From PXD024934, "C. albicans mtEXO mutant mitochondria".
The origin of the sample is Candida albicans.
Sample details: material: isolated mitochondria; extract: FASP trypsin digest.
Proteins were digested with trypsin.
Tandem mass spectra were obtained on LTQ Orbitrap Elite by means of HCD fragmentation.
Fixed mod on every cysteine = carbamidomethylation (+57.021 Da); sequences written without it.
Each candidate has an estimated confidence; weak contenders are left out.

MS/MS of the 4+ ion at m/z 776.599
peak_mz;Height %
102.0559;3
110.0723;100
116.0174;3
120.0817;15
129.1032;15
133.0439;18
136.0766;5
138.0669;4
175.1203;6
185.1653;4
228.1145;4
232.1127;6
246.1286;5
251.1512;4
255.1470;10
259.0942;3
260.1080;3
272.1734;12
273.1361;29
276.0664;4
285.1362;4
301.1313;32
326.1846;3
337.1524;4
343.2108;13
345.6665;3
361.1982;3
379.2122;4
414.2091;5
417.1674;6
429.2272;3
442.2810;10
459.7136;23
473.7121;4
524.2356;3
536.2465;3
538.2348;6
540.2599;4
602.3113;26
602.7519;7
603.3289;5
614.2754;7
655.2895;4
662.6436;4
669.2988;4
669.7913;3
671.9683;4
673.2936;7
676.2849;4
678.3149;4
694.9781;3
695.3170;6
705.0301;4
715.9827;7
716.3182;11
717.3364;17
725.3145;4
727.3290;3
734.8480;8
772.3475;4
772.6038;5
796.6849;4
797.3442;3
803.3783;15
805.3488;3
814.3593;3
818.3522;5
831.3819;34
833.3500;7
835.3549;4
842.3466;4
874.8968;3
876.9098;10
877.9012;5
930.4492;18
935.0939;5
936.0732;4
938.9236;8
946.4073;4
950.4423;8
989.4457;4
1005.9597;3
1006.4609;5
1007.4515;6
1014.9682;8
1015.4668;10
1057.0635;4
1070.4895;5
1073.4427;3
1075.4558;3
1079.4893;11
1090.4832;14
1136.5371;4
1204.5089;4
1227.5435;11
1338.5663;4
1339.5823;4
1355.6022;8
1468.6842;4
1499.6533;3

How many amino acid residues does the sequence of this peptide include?
It has 24 residues.

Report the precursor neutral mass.
That works out to 3102.367 Da: (m/z − 1.00728) × 4.

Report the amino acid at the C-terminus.
Arginine, symbol R.

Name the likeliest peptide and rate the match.
HYKEDCIEEFFHLQHCVNDCVAPR (prob. 0.99)

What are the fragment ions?
102.0559: Imm-E
110.0723: Imm-H
120.0817: Imm-F
133.0439: Imm-C(cam)
136.0766: Imm-Y
175.1203: y1
232.1127: internal CV-CO
251.1512: internal HL
255.1470: y2-NH3
259.0942: internal EE
260.1080: internal CV
272.1734: y2
273.1361: a2
276.0664: internal DC
285.1362: internal FH
301.1313: b2
326.1846: y3-NH3
337.1524: b5(2+)
343.2108: y3
379.2122: internal HLQ
417.1674: b6(2+)
429.2272: b3
442.2810: y4
473.7121: b7(2+)
538.2348: b8(2+)
540.2599: b4-H2O
602.3113: y5
602.7519: b9(2+)
614.2754: y10(2+)
655.2895: b5-H2O
669.2988: y11-H2O(2+)
669.7913: y11-NH3(2+)
671.9683: b15(3+)
673.2936: b5
676.2849: b10(2+)
717.3364: y6
725.3145: b16(3+)
734.8480: y12(2+)
772.3475: precursor-NH3(4+)
772.6038: precursor-NH3(4+)+i
803.3783: y13(2+)
814.3593: y7-NH3
818.3522: b12(2+)
831.3819: y7
874.8968: b13(2+)
876.9098: y14(2+)
930.4492: y8
935.0939: y22(3+)
938.9236: b14(2+)
946.4073: b7
950.4423: y15(2+)
989.4457: y23(3+)
1005.9597: y16-H2O(2+)
1006.4609: y16-NH3(2+)
1007.4515: b15(2+)
1014.9682: y16(2+)
1015.4668: y16(2+)+i
1070.4895: y17-H2O(2+)
1075.4558: b8
1079.4893: y17(2+)
1090.4832: y9
1204.5089: b9
1227.5435: y10
1338.5663: y11-NH3
1355.6022: y11
1468.6842: y12